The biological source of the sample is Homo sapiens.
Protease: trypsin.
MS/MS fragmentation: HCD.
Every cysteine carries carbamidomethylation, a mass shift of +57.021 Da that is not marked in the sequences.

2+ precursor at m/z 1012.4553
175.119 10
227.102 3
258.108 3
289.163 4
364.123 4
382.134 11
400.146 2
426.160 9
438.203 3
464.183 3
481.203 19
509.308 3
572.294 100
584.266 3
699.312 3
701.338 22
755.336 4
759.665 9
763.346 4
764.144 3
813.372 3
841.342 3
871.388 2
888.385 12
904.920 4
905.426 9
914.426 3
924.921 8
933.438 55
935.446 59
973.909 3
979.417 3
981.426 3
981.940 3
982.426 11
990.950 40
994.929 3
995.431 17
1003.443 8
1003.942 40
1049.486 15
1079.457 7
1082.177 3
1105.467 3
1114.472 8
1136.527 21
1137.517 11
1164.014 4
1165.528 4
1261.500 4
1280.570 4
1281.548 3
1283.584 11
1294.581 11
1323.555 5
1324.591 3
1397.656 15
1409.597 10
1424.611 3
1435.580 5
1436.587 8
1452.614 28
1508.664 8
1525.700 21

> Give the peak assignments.
175.119 -> y1, 289.163 -> y2, 572.294 -> y4, 701.338 -> y5, 935.446 -> y7, 1049.486 -> y8, 1136.527 -> y9, 1283.584 -> y10, 1397.656 -> y11, 699.312 -> y11 2+, 1525.700 -> y12, 763.346 -> y12 2+, 904.920 -> y15 2+, 933.438 -> y16 2+, 400.146 -> b4, 888.385 -> b8, 1323.555 -> b12, 1452.614 -> b13, 1508.664 -> y12-NH3, 924.921 -> y16-NH3 2+, 382.134 -> b4-H2O, 481.203 -> b5-H2O, 1435.580 -> b13-NH3, 1424.611 -> a13, 1003.443 -> precursor-H2O 2+, 1003.942 -> precursor-NH3 2+, 227.102 -> int EP, 905.426 -> y15 2+ iso1, 1436.587 -> b13-NH3 iso1

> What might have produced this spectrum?
[Carbamyl]-DGPSVQNFSNPHEPWNR (very strong, 99%)